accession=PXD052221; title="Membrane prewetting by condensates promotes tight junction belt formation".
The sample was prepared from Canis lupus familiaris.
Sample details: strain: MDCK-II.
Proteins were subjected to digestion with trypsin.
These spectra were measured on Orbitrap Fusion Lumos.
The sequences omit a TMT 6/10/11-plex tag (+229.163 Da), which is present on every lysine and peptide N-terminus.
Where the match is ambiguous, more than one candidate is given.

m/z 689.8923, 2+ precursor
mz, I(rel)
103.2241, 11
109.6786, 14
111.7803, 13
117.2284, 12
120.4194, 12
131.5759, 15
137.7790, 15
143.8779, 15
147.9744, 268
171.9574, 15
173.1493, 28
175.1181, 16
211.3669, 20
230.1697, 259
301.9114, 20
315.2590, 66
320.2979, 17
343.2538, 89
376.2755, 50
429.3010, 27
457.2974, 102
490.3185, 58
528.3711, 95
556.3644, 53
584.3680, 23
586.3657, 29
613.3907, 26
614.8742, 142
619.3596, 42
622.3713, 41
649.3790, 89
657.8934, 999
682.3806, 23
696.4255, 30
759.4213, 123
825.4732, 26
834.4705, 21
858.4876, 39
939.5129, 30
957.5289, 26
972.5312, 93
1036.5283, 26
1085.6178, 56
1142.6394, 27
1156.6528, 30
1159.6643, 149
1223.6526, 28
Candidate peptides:
  LNVGM(ox)ENK, 99%
Modified residues: oxidation on M5
Molecular formula: C53[13C]8H105N13[15N]2O18S
Calculated mass: 1377.7692 Da
Mass error: +0.6 ppm
Share of listed intensity explained: 65%
Bond coverage: 7 of 7
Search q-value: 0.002
Species: Canis lupus
Fragment matches: 657.8934 precursor-CH4SO++; 230.1697 tag ion; 759.4213 y5-CH4SO+; 457.2974 b2+; 528.3711 a3+; 972.5312 y7-CH4SO+; 343.2538 b1+; 315.2590 a1+; 490.3185 y2+; 556.3644 b3+; 376.2755 y1+; 619.3596 y3+; 858.4876 y6-CH4SO+; 939.5129 b7-CH4SO+; 696.4255 b5-CH4SO+; 429.3010 a2+; 1036.5283 y7+; 613.3907 b4+